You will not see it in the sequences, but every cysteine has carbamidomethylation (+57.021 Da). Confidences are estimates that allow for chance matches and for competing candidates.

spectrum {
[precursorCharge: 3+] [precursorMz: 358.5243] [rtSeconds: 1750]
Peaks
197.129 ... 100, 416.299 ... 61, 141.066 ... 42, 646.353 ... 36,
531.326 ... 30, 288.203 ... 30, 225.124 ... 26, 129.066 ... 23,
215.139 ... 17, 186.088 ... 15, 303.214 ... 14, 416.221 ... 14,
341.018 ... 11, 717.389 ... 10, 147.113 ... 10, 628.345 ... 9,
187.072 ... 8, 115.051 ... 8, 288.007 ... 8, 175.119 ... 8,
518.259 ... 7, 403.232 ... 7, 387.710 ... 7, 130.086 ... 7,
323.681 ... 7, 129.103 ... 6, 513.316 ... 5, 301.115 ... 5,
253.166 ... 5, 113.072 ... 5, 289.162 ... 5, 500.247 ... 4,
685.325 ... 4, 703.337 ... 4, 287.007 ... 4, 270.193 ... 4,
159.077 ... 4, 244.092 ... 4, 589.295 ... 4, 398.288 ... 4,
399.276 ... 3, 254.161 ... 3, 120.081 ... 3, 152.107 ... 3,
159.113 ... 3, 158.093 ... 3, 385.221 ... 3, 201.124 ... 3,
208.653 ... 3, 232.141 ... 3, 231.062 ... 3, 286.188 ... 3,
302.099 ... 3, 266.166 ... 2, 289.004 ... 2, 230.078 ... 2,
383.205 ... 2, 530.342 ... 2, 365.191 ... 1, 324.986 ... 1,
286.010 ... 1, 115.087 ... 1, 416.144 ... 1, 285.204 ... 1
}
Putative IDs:
#1 ELGGADN(deam)IRK: near certain
Mods: deamidation on N7
Molecular formula: C44H76N14O17
Protein: ADP-ribosylation factor-like protein 15 (ARL15, Q9NXU5)
Residues: 82-91
Taxon: Homo sapiens
Order not shown by the fragments: E1-L2
Peak annotations:
m/z 115.051: internal GG
m/z 129.066: internal GA
m/z 129.103: y1-H2O
m/z 130.086: y1-NH3
m/z 147.113: y1
m/z 159.077: internal AD-CO
m/z 186.088: internal GGA
m/z 187.072: internal AD
m/z 208.653: y3²⁺
m/z 215.139: a2
m/z 225.124: b2-H2O
m/z 231.062: internal DN(deam)
m/z 244.092: internal GAD
m/z 266.166: y4²⁺
m/z 270.193: internal IR
m/z 285.204: y2-H2O
m/z 286.188: y2-NH3
m/z 301.115: internal GGAD
m/z 302.099: internal ADN(deam)
m/z 303.214: y2
m/z 323.681: y5²⁺
m/z 385.221: internal N(deam)IR
m/z 387.710: y7²⁺
m/z 398.288: y3-H2O
m/z 399.276: y3-NH3
m/z 416.221: y8²⁺
m/z 416.299: y3
m/z 500.247: internal DN(deam)IR
m/z 513.316: y4-H2O
m/z 531.326: y4
m/z 628.345: y5-H2O
m/z 646.353: y5
m/z 717.389: y6

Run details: The analysed material came from Homo sapiens. Protease for the digest: trypsin. Ions fragmented via HCD.